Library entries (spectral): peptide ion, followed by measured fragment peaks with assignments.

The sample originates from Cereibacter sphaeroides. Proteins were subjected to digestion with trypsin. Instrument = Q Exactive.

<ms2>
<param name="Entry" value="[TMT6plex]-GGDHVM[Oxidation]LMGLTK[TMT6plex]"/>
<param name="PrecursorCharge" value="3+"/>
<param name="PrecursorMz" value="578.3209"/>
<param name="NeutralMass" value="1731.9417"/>
<mz_values>103.039 104.053 110.071 124.112 133.086 139.123 141.102 143.118 166.086 169.133 175.156 189.069 197.128 217.137 229.166 230.084 230.170 233.131 247.111 248.180 261.126 284.655 289.647 298.151 298.653 299.061 302.153 325.184 330.270 334.189 339.181 344.213 348.186 360.194 361.239 376.275 387.254 389.705 412.699 421.704 432.250 458.236 459.239 459.312 464.248 477.323 478.245 552.308 563.302 568.303 590.406 595.294 596.298 629.418 647.428 667.370 695.366 730.464 777.465 778.404 778.468 788.450 891.552 974.588</mz_values>
<intensity_values>2 5 75 2 2 2 2 2 12 9 2 2 3 3 2 2 36 11 6 4 6 29 2 3 60 5 2 2 2 8 1 3 32 3 6 31 5 13 3 37 3 5 100 2 3 43 4 2 2 15 14 4 88 2 60 7 13 2 2 3 32 1 13 11</intensity_values>
<annotation>"" "immonium M" "immonium H" "" "" "" "" "" "" "" "" "internal MG" "" "" "" "" "cleaved tag" "internal M[Oxidation]L-CO" "internal VM[Oxidation]" "" "internal M[Oxidation]L" "" "b4-H2O 2+" "" "b4 2+" "" "internal LMG" "" "" "" "b5-H2O 2+" "b2" "b5 2+" "internal VM[Oxidation]L" "" "y1" "" "" "b6-H2O 2+" "b6 2+" "" "" "b3" "y2-H2O" "" "y2" "b7 2+" "" "" "a4" "y3" "" "b4" "y4-H2O" "y4" "a5" "b5" "" "" "b6-CH4SO" "y5" "" "y6" "y7-CH4SO"</annotation>
</ms2>
Posterior probability: 0.99